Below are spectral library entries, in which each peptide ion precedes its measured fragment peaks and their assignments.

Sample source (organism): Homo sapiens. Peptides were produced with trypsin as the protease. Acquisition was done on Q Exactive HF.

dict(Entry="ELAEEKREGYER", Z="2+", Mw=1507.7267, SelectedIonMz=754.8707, peakList={
    1353.637: 4,
    1335.661: 3,
    1334.626: (22, "b11"),
    1316.645: 3,
    1049.513: (4, "y8-NH3"),
    985.505: (4, "b8"),
    920.459: (4, "y7-NH3"),
    792.363: (5, "y6-NH3"),
    746.855: 21,
    745.866: (100, "precursor-H2O(2+)"),
    737.352: 20,
    736.872: 3,
    724.851: 12,
    715.849: 6,
    690.353: (25, "y11(2+)"),
    681.842: (3, "y11-NH3(2+)"),
    653.290: (5, "y5"),
    633.808: (7, "y10(2+)"),
    625.295: (5, "y10-NH3(2+)"),
    533.769: (18, "y8(2+)"),
    524.246: (16, "y4"),
    473.661: 3,
    469.248: (29, "y7(2+)"),
    443.215: (3, "b4"),
    341.220: 6,
    328.026: 3,
    243.134: (11, "b2"),
    215.140: (21, "a2"),
    188.777: 4,
    175.119: (58, "y1"),
    158.092: (3, "y1-NH3"),
    134.615: 3,
    129.102: 5
})
How sure: almost certain, 99%

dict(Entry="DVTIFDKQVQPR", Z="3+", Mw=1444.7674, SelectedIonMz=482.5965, peakList={
    1017.537: (16, "y8"),
    870.475: (14, "y7"),
    755.451: (15, "y6"),
    644.360: 3,
    627.358: (25, "y5"),
    616.341: (5, "y10(2+)"),
    515.332: 4,
    509.776: 6,
    509.355: 3,
    509.284: (22, "y8(2+)"),
    499.297: (17, "y4"),
    435.743: (4, "y7(2+)"),
    400.230: (12, "y3"),
    378.231: (12, "y6(2+)"),
    321.270: 3,
    305.977: 10,
    272.171: (15, "y2"),
    263.104: (5, "int FD"),
    244.166: 7,
    226.116: (4, "int QP"),
    224.108: 4,
    223.108: 14,
    215.139: (13, "int TI"),
    215.102: (16, "b2"),
    210.026: 7,
    191.063: 3,
    187.144: (58, "int TI-CO"),
    187.108: (100, "a2"),
    175.119: (13, "y1"),
    169.097: 4,
    156.133: 4,
    142.086: 4,
    136.076: 7,
    133.840: 3,
    132.466: 3,
    129.102: 34,
    127.087: 7,
    120.081: (30, "Imm-F"),
    117.274: 3,
    110.072: 12,
    101.071: (3, "Imm-Q")
})
How sure: almost certain, 99%

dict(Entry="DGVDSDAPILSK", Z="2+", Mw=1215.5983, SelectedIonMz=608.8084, peakList={
    945.489: (72, "y9"),
    927.508: 9,
    849.458: 11,
    831.493: 17,
    830.468: (100, "y8"),
    783.184: 11,
    743.429: (12, "y7"),
    712.388: 10,
    628.403: (23, "y6"),
    621.134: 11,
    601.364: 15,
    557.365: (51, "y5"),
    502.294: 14,
    347.228: (21, "y3"),
    339.170: 10,
    324.228: (12, "int PIL"),
    288.929: 9,
    274.139: 15,
    272.125: (16, "b3"),
    270.546: 8,
    256.128: 67,
    244.130: (13, "a3"),
    234.145: (44, "y2"),
    230.114: 12,
    226.699: 10,
    226.120: 13,
    218.066: 9,
    211.144: (11, "int PI"),
    203.067: (12, "int DS"),
    200.139: 12,
    193.233: 10,
    183.239: 10,
    179.640: 11,
    175.120: 15,
    175.072: (15, "int DS-CO"),
    173.056: (16, "b2"),
    147.113: (14, "y1"),
    134.626: 10,
    130.087: (14, "y1-NH3"),
    129.102: (49, "y1-H2O"),
    117.275: 10,
    110.072: 13,
    104.637: 8,
    103.075: 9,
    102.495: 8,
    101.072: 11
})
How sure: almost certain, 99%